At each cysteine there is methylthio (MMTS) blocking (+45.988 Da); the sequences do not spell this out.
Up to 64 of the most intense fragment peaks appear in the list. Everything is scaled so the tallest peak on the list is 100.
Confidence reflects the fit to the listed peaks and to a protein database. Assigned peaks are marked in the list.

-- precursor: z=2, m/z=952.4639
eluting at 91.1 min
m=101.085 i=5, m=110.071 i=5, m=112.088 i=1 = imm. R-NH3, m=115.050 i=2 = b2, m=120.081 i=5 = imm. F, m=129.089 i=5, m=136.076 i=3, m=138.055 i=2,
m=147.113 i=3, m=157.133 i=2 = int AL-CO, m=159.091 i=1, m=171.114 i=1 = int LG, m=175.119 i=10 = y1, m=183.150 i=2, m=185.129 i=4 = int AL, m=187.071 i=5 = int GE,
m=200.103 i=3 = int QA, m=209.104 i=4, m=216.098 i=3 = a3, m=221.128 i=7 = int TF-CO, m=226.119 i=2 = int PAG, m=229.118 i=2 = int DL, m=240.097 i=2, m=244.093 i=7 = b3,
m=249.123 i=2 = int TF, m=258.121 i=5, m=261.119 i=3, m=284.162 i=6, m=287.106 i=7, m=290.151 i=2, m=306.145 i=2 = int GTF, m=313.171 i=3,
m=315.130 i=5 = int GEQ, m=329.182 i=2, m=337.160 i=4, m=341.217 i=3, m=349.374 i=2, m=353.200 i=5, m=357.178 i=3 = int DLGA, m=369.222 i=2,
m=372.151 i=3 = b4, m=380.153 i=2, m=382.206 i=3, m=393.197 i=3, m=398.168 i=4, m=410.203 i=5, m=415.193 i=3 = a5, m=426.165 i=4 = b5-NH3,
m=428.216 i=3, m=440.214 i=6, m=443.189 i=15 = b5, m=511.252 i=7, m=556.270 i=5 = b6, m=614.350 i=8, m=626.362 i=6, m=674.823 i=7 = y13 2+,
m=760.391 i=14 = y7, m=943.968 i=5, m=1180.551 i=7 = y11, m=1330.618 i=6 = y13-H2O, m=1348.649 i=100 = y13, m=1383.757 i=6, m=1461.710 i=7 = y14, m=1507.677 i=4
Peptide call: GGEQALPAGTFDLGAQSER (probable, 90%)
PTMs: none | Molecular formula: C80H126N24O30 | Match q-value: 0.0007 | Protein match: Centromere protein V (CENPV, A0A8V1AF07) | Residues: 33-51 | Observed mass: 1902.913 Da

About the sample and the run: Source organism: Gallus gallus. Recorded for this sample: strain: specific-pathogen-free White Leghorn; material: spleen; time: 4 days post-infection. The proteins were cleaved with trypsin. MS/MS acquired on Q Exactive.